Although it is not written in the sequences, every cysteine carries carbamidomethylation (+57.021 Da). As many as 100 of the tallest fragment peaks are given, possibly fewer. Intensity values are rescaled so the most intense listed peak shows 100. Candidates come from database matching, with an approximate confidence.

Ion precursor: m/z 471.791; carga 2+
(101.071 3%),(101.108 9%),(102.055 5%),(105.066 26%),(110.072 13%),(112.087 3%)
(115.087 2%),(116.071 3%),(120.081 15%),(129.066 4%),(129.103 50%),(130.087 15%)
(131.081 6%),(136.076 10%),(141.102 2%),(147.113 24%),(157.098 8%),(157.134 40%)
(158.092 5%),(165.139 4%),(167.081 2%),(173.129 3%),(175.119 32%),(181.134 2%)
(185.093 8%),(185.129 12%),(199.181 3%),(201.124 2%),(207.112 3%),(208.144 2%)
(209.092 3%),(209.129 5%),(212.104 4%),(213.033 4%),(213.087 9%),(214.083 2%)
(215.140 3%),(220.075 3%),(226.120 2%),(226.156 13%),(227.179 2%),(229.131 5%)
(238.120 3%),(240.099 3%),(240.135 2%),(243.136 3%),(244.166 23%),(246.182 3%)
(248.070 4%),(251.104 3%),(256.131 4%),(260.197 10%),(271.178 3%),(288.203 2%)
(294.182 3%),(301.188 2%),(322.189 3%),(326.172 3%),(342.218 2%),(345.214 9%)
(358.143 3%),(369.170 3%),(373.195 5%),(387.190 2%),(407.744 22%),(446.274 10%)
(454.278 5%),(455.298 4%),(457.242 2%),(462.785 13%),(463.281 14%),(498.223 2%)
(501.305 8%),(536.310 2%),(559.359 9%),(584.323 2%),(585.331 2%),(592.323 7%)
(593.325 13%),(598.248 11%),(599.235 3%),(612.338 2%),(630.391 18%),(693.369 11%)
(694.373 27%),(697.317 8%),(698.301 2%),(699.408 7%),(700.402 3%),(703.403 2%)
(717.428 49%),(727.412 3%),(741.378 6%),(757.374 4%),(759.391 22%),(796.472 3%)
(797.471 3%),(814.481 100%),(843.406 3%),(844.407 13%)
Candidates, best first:
- KPSALSAIR: 0.99
PTMs: none; Molecular formula: C41H75N13O12; Bond coverage: 7 of 8; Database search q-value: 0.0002; Neutral mass: 941.567 Da; Order not shown by the fragments: S6-A7
Fragment ions: 175.12: y1 | 288.20: y2 | 446.27: y4 | 559.36: y5 | 630.39: y6 | 717.43: y7 | 814.48: y8 | 407.74: y8²⁺ | 226.16: b2 | 158.09: y1-NH3 | 271.18: y2-NH3 | 342.22: y3-NH3 | 700.40: y7-NH3 | 796.47: y8-H2O | 208.14: b2-H2O | 209.13: b2-NH3 | 101.11: a1 | 462.79: precursor-H2O²⁺ | 463.28: precursor-NH3²⁺ | 238.12: int PSA-H2O | 256.13: int PSA | 112.09: imm R-NH3 | 797.47: y8-H2O isotope

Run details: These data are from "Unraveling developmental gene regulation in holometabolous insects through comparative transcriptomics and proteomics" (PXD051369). The specimen is from Bombyx mori. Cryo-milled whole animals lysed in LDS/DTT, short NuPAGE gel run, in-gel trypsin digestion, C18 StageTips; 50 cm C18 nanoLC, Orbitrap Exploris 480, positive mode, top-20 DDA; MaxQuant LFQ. Conditions of this sample: material: whole animal; time: pupa, day 3 post-pupation; stage: pupa. Digestion enzyme: trypsin. The instrument in this experiment was Orbitrap Exploris 480; ions were fragmented by HCD.